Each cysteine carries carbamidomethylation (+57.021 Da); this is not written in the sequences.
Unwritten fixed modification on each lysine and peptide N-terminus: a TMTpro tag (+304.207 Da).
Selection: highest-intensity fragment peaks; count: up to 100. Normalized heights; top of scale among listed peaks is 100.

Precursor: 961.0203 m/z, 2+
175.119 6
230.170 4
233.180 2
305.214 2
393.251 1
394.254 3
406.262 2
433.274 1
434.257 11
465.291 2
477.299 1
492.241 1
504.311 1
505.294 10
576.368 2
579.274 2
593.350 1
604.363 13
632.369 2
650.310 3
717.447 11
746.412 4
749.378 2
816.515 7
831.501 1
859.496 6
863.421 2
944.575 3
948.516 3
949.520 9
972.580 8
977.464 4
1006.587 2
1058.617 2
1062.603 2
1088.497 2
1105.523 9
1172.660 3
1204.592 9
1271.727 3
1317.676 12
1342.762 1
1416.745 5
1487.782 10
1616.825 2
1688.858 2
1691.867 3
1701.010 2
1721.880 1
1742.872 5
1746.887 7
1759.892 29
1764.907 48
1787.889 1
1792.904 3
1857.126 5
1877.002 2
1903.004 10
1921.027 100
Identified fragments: 175.119 = y1 +R, 492.241 = y4 +STE, 579.274 = y5 +S, 650.310 = y6 +A, 749.378 = y7 +V, 863.421 = y8 +N, 977.464 = y9 +N, 1105.523 = y10 +Q, 1204.592 = y11 +V, 1317.676 = y12 +L, 1416.745 = y13 +V, 1487.782 = y14 +A, 434.257 = b1 +E, 505.294 = b2 +A, 604.363 = b3 +V, 717.447 = b4 +L, 816.515 = b5 +V, 944.575 = b6 +Q, 1058.617 = b7 +N, 1172.660 = b8 +N, 1271.727 = b9 +V, 1342.762 = b10 +A, 1088.497 = y10-NH3, 406.262 = a1, 477.299 = a2, 576.368 = a3, 1921.027 = precursor, 305.214 = intact tag
Hits:
1. EAVLVQNNVASSTER 0.99
Explained intensity: 58%
Bond coverage: 12 of 14
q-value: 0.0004
Protein match: Uncharacterized protein LOC103050372 (LOC103050372, A0A9F2NQG5)
Position in protein: 338-352
Organism: Python bivittatus
Order not shown by the fragments: S12-E14

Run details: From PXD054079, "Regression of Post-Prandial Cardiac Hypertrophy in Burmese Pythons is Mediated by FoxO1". Sample origin: Python bivittatus. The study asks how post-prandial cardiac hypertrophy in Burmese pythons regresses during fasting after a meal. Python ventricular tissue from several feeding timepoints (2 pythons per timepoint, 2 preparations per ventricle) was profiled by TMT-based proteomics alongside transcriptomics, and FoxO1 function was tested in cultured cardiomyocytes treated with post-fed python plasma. Sample conditions: material: heart ventricle tissue; mixed: pooled feeding timepoints (TMT multiplex). The proteins had been digested by trypsin. Spectrometer: Q Exactive HF-X. Peaks come from MaxQuant's processed lists, in which most multiply charged fragments are given as 1+.